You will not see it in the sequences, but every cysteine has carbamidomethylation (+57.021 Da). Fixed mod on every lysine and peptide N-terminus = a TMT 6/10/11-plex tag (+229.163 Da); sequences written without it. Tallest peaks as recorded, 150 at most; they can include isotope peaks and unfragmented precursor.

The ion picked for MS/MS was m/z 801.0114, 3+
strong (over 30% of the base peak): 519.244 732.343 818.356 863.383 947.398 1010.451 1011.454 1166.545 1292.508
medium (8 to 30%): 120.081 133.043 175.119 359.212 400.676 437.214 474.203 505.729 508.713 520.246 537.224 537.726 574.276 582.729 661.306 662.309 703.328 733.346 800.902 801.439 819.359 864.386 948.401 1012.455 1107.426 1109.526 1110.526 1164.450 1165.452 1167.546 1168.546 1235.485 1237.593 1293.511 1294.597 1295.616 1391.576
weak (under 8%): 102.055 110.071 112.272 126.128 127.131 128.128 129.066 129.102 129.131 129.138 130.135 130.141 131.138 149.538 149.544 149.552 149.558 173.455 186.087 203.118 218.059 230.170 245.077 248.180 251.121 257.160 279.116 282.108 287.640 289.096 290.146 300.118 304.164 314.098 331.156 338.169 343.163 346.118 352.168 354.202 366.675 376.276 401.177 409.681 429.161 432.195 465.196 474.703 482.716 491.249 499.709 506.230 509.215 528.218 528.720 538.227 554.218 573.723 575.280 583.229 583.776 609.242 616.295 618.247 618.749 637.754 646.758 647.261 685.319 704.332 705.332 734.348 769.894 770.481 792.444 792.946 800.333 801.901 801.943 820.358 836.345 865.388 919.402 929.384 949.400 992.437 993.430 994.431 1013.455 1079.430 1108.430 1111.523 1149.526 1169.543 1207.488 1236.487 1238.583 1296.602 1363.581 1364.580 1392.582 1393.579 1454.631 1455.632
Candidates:
1) ECPSDECGAGVFMASHFDR | 99%
Modifications: only the fixed ones; Calculated monoisotopic mass: 2400.0136 Da; From protein: Ubiquitin-ribosomal protein eS31 fusion protein (RPS27A, P62979); Position in protein: 120-138; Precursor neutral mass: 2400.012 Da; Stretches of unproven order: none
Interpreted peaks:
y1 175.119
y2 290.146
y3 437.214
y4 574.276
y4^2 287.640
y5 661.306
y5^2 331.156
y6 732.343
y6^2 366.675
y7 863.383
y7^2 432.195
y8 1010.451
y8^2 505.729
y9 1109.526
y10 1166.545
y10^2 583.776
y12 1294.597
y13 1454.631
b1 359.212
b2 519.244
b3 616.295
b4 703.328
b5 818.356
b6 947.398
b7 1107.426
b8 1164.450
b9 1235.485
b10 1292.508
b11 1391.576
y8-H2O 992.437
y8-NH3 993.430
b4-H2O 685.319
b6-H2O 929.384
a2 491.249
a6 919.402
a7 1079.430
a9 1207.488
a11 1363.581
int. GA 129.066
int. GAG 186.087
int. CG 218.059
int. DE 245.077
int. FM-CO 251.121
int. FM 279.116
int. PSD-H2O 282.108
int. CGA 289.096
int. PSD 300.118
int. GVF 304.164
int. CGAG 346.118
int. PSDE 429.161
immonium E 102.055
immonium H 110.071
immonium F 120.081
immonium C(cam) 133.043
tag ion 230.170
tag reporter 126.128
tag reporter 127.131
tag reporter 128.128
tag reporter 129.131
tag reporter 129.138
tag reporter 130.135
tag reporter 130.141
tag reporter 131.138
y8^2 13C 506.230
b2 13C 520.246
y4 13C 575.280
y5 13C 662.309
b4 13C 704.332
b4 13C2 705.332
y6 13C 733.346
y6 13C2 734.348
b5 13C 819.359
b5 13C2 820.358
y7 13C 864.386
y7 13C2 865.388
b6 13C 948.401
b6 13C2 949.400
y8-NH3 13C 994.431
y8 13C 1011.454
y8 13C2 1012.455
y8 13C3 1013.455
b7 13C 1108.430
y9 13C 1110.526
y9 13C2 1111.523
b8 13C 1165.452
y10 13C 1167.546
y10 13C2 1168.546
y10 13C3 1169.543
b9 13C 1236.487
b10 13C 1293.511
a11 13C 1364.580
b11 13C 1392.582
b11 13C2 1393.579
y13 13C 1455.632

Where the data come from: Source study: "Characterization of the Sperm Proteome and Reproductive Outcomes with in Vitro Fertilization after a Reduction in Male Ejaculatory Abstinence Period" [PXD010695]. The origin of the sample is Homo sapiens. Experimental condition: material: sperm from semen; clinical group: normal. Protease: trypsin. MS/MS on Orbitrap Fusion, fragmentation by HCD.